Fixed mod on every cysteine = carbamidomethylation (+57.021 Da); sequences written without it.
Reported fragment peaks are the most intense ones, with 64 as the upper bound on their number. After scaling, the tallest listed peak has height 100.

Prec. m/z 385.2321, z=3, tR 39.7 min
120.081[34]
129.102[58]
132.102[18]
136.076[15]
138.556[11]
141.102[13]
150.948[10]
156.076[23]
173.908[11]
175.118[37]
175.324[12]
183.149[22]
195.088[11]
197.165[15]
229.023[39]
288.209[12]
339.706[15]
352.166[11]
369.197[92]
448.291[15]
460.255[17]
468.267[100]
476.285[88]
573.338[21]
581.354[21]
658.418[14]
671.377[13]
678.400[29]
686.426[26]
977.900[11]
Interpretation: KYALPLVGHR, 99%
Formula: C54H88N16O12; Error: -2.0 ppm; Intensity explained: 59%; Backbone bonds with an ion: 5 of 9; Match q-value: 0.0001; From protein: Protein disulfide-isomerase A4 (PDIA4, P13667); Protein's organism: Homo sapiens; Residues whose order the peaks leave open: K1-L4, G8-H9
Matched peaks:
120.081[34] n/a
129.102[58] n/a
132.102[18] n/a
136.076[15] Imm-Y
138.556[11] n/a
141.102[13] n/a
150.948[10] n/a
156.076[23] n/a
173.908[11] n/a
175.118[37] y(1)
175.324[12] n/a
183.149[22] n/a
195.088[11] internal-GH
197.165[15] n/a
229.023[39] n/a
288.209[12] n/a
339.706[15] y(6)^2+
352.166[11] y(3)-NH3
369.197[92] y(3)
448.291[15] a(4)
460.255[17] n/a
468.267[100] y(4)
476.285[88] b(4)
573.338[21] b(5)
581.354[21] y(5)
658.418[14] n/a
671.377[13] n/a
678.400[29] y(6)
686.426[26] b(6)
977.900[11] n/a

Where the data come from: Organism: Homo sapiens. Sample conditions: material: frontal cortex; clinical group: Alzheimer's disease. The protease here was Lys-N. Fragment spectra were generated by HCD and measured on Orbitrap Eclipse.